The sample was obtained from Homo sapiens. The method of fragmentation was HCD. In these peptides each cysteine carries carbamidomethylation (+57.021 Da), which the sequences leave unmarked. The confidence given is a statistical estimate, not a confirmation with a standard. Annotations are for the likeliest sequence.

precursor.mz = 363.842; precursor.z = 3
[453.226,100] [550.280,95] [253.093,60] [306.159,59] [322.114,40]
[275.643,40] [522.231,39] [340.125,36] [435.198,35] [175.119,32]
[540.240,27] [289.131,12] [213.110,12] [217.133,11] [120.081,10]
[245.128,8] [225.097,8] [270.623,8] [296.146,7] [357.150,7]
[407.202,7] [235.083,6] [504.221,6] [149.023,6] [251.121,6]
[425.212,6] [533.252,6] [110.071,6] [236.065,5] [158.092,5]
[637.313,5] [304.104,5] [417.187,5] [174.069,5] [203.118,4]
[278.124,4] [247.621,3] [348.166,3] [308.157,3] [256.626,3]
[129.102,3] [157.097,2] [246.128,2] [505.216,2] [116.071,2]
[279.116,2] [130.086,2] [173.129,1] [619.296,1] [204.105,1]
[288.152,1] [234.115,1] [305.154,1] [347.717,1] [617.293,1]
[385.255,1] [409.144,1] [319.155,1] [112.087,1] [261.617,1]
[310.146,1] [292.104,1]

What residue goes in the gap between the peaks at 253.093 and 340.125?
Peak-to-peak difference 87.032; matches serine (S), residue mass 87.032.

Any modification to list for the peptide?
No.

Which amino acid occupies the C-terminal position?
R = arginine.

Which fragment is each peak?
175.119 (y(1) +R), 306.159 (y(2) +M), 453.226 (y(3) +F), 550.280 (y(4) +P), 275.643 (y(4)^2), 637.313 (y(5) +S), 253.093 (b(2) +DH), 340.125 (b(3) +S), 540.240 (b(5) +IS), 270.623 (b(5)^2), 158.092 (y(1)-17), 289.131 (y(2)-17), 533.252 (y(4)-17), 619.296 (y(5)-18), 235.083 (b(2)-18), 322.114 (b(3)-18), 435.198 (b(4)-18), 522.231 (b(5)-18), 261.617 (b(5)-18^2), 310.146 (b(6)-18^2), 225.097 (a(2)), 217.133 (int PF-28), 245.128 (int PF), 251.121 (int FM-28), 279.116 (int FM), 425.212 (int HSIS), 110.071 (immonium H), 112.087 (immonium R-17), 120.081 (immonium F)

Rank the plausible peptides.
{"DHSISPFMR": "99%"}

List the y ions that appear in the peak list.
y1, y2, y3, y4 and y5.

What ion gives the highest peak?
Identity of m/z 453.226: y(3) - the last 3 residues (FMR), charge 1+.

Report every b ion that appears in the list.
b2, b3 and b5.